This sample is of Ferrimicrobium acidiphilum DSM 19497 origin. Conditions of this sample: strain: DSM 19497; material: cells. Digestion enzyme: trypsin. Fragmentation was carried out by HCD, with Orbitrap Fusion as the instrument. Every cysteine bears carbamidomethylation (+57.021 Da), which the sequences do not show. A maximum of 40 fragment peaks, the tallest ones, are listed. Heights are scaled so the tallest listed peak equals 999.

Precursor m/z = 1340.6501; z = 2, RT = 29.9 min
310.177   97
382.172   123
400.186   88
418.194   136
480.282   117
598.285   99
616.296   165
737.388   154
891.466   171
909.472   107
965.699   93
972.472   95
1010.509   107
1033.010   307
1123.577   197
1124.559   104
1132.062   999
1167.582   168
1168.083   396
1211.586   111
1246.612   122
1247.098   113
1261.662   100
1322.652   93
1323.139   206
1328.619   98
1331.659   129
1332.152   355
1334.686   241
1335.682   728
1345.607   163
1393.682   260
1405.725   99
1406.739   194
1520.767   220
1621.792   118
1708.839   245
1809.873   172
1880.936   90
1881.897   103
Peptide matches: {"TSASAPTPSATSTNAPDLTTAGAQ[+0.9840]AVYK": "95%"}
Mods: deamidation on Q24; Chemical formula: C113H182N30O45; Precursor error: -0.7 ppm; Bond coverage: 16 of 27; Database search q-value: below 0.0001; Protein: Oligopeptide-binding protein AppA (appA1, A0A0D8FR19); Location: 202-229; Taxon: Ferrimicrobium acidiphilum; Neutral mass: 2679.286 Da; Stretches of unproven order: T1-S2, A3-S4, P6-T7, P8-S9, P16-L18, T20-A21, G22-Q24, A25-V26, Y27-K28
Ions assigned: 310.177 [y2+] | 400.186 [b5-H2O+] | 418.194 [b5+] | 480.282 [y4+] | 598.285 [b7-H2O+] | 616.296 [b7+] | 737.388 [y7+] | 891.466 [y9-H2O+] | 909.472 [y9+] | 972.472 [b11+] | 1010.509 [y10+] | 1033.010 [y21++] | 1132.062 [y23++] | 1167.582 [y24++] | 1168.083 [y24++ iso1] | 1246.612 [y26++] | 1328.619 [b15-NH3+] | 1331.659 [p-H2O++] | 1332.152 [p-NH3++] | 1335.682 [y13+] | 1345.607 [b15+] | 1406.739 [y14+] | 1520.767 [y15+] | 1621.792 [y16+] | 1708.839 [y17+] | 1809.873 [y18+] | 1880.936 [y19+]